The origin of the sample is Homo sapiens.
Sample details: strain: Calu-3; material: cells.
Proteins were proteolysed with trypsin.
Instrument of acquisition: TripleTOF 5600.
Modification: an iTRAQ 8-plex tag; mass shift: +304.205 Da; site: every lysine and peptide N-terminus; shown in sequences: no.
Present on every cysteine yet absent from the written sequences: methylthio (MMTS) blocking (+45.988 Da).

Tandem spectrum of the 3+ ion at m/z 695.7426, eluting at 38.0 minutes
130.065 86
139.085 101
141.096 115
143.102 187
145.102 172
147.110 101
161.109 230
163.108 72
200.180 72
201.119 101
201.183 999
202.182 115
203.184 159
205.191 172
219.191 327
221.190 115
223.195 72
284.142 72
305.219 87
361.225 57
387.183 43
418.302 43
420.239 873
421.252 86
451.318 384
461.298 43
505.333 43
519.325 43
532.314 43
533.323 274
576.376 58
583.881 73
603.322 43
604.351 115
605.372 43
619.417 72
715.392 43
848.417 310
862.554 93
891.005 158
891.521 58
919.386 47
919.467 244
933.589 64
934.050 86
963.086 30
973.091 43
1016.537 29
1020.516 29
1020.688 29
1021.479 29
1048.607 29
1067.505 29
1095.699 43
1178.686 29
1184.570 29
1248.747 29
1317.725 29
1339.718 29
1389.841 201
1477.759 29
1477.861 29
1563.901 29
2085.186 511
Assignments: b(1)+ = 420.24; y(1)+ = 451.32; b(5)+ = 848.42; b(2)+ = 533.32; b(6)+ = 919.47; b(3)+ = 604.35; y(4)++ = 583.88; a(3)+ = 576.38; a(2)+ = 505.33; b(4)-H2O+ = 715.39; b(7)+ = 1016.54; b(8)-H2O+ = 1184.57
First choice: DLAEDAPWKK
Estimated confidence: very high
Not ruled out: none close
Mods: only the fixed ones; Chemical formula: C74[13C]21H153N22[15N]3O26; Calculated monoisotopic mass: 2084.2034 Da; Mass error: +1.2 ppm; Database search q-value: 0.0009; Residues whose order the peaks leave open: E4-D5, W8-K9